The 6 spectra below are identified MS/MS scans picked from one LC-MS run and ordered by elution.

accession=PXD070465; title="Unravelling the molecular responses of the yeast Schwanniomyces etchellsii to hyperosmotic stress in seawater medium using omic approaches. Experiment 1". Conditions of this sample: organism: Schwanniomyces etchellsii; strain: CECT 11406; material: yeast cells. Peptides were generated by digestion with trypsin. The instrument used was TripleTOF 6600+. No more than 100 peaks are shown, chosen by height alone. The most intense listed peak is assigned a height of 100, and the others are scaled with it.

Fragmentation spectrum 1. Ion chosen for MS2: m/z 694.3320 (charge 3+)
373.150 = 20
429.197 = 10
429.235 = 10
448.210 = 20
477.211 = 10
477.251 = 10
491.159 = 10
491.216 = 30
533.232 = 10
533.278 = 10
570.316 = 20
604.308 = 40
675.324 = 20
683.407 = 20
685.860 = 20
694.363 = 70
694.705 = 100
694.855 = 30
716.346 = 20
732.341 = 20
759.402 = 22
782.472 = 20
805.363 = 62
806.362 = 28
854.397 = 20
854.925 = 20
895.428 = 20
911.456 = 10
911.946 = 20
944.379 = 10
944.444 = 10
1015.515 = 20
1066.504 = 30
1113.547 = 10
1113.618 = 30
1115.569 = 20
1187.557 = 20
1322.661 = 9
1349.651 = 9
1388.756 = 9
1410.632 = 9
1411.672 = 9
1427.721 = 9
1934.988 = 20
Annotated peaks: 448.21 (y8^2); 491.22 (y5); 604.31 (y6); 675.32 (b13^2); 805.36 (b7); 806.36 (b7 13C); 895.43 (y8); 1015.52 (b9); 1066.50 (y11); 1349.65 (b13)
Proposed sequence: YTHAANFPLGGGYQLSDGGR (very likely)
Explained intensity: 30%
Backbone bonds with an ion: 6 of 19

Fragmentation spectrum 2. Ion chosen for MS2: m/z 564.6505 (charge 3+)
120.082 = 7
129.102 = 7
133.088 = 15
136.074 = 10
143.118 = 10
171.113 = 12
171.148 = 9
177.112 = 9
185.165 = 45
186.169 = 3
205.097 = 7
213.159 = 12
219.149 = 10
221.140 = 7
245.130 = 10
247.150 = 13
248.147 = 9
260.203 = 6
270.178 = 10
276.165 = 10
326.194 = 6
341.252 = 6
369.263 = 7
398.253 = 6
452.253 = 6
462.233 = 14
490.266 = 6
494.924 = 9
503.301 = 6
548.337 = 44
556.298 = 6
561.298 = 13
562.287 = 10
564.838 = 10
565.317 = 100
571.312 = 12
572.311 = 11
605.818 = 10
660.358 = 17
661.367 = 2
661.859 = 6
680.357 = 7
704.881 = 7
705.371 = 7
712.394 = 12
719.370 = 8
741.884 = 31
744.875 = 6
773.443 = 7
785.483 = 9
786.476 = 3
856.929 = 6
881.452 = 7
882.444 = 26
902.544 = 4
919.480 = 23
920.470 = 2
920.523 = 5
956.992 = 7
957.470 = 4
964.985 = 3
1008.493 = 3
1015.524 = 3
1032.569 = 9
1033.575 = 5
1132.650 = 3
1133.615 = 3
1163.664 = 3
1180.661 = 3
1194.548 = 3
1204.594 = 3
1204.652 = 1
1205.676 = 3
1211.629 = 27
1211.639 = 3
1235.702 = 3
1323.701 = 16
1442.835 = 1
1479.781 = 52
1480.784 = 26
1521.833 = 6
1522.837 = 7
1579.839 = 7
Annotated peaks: 120.08 (immonium F); 185.17 (a2); 186.17 (a2 13C); 213.16 (b2); 270.18 (VVA internal); 276.17 (y2); 452.25 (y8-NH3^2); 462.23 (y4); 561.30 (y5); 660.36 (y6); 661.37 (y6 13C); 704.88 (y13^2); 773.44 (y7); 919.48 (b9); 920.52 (y8); 1015.52 (b10-NH3); 1032.57 (b10); 1033.58 (b10 13C); 1163.66 (y10); 1479.78 (y14); 1480.78 (y14 13C)
Proposed sequence: LVASSADKFIVVADTR (near certain)
Explained intensity: 31%
Backbone bonds with an ion: 9 of 15

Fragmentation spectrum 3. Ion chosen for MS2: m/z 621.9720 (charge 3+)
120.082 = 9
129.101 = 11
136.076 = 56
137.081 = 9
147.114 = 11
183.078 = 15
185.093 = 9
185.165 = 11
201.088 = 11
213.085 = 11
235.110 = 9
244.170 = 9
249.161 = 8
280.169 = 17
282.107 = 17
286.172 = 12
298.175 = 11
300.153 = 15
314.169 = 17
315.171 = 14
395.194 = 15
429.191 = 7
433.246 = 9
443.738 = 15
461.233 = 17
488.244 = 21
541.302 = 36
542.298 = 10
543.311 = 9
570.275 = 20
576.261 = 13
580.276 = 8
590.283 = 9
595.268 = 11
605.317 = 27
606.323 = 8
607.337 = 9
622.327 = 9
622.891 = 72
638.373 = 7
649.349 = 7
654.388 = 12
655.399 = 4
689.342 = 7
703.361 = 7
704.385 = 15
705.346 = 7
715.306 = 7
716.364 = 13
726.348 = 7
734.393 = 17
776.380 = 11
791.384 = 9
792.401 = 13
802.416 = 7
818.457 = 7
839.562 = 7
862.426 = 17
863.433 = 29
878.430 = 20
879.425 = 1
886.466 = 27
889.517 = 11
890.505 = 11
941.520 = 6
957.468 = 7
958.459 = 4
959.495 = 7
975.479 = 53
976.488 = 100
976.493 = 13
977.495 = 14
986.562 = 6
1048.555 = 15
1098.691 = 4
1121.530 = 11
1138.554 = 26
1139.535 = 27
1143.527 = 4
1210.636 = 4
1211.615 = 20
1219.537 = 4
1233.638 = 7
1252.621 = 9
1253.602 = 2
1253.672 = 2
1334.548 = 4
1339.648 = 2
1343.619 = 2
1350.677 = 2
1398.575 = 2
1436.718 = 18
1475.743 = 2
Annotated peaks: 136.08 (immonium Y); 137.08 (immonium Y 13C); 147.11 (y1); 183.08 (b2-H2O); 201.09 (b2); 244.17 (y2); 286.17 (a3); 298.18 (y3-NH3); 314.17 (b3); 395.19 (PEAP internal); 429.19 (b4); 488.24 (y9^2); 541.30 (y5); 595.27 (b6-H2O); 791.38 (y7); 878.43 (y8); 879.43 (y8 13C); 957.47 (y9-H2O); 958.46 (y9-NH3); 975.48 (y9); 1121.53 (y10-NH3); 1138.55 (y10); 1233.64 (y11-H2O)
Proposed sequence: (+42.01)-SAIDPSIYPSSYPEAPK (near certain)
Explained intensity: 30%
Backbone bonds with an ion: 10 of 16

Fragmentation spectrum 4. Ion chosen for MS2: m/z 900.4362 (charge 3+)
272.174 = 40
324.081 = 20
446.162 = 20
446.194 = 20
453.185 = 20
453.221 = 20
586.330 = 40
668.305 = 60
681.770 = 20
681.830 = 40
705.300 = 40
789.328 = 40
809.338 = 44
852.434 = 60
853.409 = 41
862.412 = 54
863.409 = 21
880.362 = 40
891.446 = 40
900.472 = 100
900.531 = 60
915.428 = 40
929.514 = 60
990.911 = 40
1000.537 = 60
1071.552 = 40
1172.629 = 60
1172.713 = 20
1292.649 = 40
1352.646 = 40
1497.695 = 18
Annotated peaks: 272.17 (y2); 586.33 (y5); 809.34 (b8); 880.36 (b9); 929.51 (y8); 1000.54 (y9); 1172.63 (y11)
Proposed sequence: ESGEATFSASENIGFTAAELTQSVPR (very likely)
Explained intensity: 27%
Backbone bonds with an ion: 7 of 25

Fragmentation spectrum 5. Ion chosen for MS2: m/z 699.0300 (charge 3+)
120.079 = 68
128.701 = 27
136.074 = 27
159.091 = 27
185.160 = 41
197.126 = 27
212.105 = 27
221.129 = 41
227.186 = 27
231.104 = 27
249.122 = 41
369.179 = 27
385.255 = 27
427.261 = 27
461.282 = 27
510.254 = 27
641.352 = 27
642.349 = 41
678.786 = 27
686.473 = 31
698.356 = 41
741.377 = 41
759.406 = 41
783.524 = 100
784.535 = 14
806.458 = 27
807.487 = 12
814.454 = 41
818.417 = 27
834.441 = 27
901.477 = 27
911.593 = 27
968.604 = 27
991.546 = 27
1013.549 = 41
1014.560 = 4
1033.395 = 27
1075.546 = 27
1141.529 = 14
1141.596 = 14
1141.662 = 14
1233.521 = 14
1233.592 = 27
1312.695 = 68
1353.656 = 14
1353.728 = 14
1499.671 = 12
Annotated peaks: 120.08 (immonium F); 136.07 (immonium Y); 221.13 (a2); 249.12 (b2); 461.28 (b4); 814.45 (y6); 901.48 (y7); 1075.55 (y9); 1233.59 (y11)
Proposed sequence: TFVLVSSGAASSSSPFFYLK (very likely)
Explained intensity: 23%
Backbone bonds with an ion: 6 of 19

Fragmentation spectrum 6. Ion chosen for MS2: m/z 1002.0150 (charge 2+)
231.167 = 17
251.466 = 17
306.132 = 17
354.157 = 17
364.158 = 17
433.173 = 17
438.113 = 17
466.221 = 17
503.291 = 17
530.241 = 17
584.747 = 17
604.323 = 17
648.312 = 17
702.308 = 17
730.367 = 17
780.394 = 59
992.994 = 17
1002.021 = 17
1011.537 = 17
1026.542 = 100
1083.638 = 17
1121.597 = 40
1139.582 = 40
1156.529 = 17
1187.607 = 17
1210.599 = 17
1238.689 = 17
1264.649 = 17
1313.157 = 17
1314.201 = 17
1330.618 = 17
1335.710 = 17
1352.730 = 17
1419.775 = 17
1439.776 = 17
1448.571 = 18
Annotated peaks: 364.16 (b3); 433.17 (b4-H2O); 503.29 (y4); 780.39 (y6); 992.99 (p-H2O^2); 1002.02 (p^2); 1026.54 (y8); 1121.60 (y9-H2O); 1238.69 (y10); 1335.71 (y11-NH3); 1352.73 (y11); 1439.78 (y12)
Proposed sequence: SEFSLSNVLFVYNTLNR (very likely)
Explained intensity: 45%
Backbone bonds with an ion: 7 of 16